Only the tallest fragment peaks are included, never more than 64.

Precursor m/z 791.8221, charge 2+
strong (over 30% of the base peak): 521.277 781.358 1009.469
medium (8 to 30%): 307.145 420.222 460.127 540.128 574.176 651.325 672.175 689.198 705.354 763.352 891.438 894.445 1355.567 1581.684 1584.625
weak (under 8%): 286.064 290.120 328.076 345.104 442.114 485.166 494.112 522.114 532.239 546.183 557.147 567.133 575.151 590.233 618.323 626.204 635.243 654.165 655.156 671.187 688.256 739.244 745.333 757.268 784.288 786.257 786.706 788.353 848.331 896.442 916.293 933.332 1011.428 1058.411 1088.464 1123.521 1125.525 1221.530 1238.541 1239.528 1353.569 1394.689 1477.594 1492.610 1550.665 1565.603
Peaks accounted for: 307.145 y2 +C(+57.02)K, 420.222 y3 +L, 521.277 y4 +T, 781.358 y6 +ME, 894.445 y7 +I, 1009.469 y8 +D, 1123.521 y9 +N, 1238.541 y10 +D, 1353.569 y11 +D, 345.104 b3 +NDD, 460.127 b4 +D, 574.176 b5 +N, 689.198 b6 +D, 933.332 b8 +IM, 290.120 y2-NH3, 763.352 y6-H2O, 1221.530 y10-NH3, 328.076 b3-NH3, 442.114 b4-H2O, 557.147 b5-NH3, 671.187 b6-H2O, 672.175 b6-NH3, 784.288 b7-H2O, 916.293 b8-NH3, 546.183 a5
Possible identities:
#1 NDDDNDIMETLC(+57.02)K [near certain, 99%]
Error: +0.6 ppm | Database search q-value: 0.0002 | From protein: Secreted frizzled-related protein 2 (SFRP2, Q96HF1) | Species: Homo sapiens | Observed mass: 1581.630 Da | Residues the ladder does not order: N1-D2, C12-K13

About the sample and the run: The material is from Homo sapiens. The enzyme used for digestion was trypsin. The mass spectrometer used for acquisition was timsTOF Pro. Processing: isotope clusters collapsed and converted to charge 1; other peaks left as measured.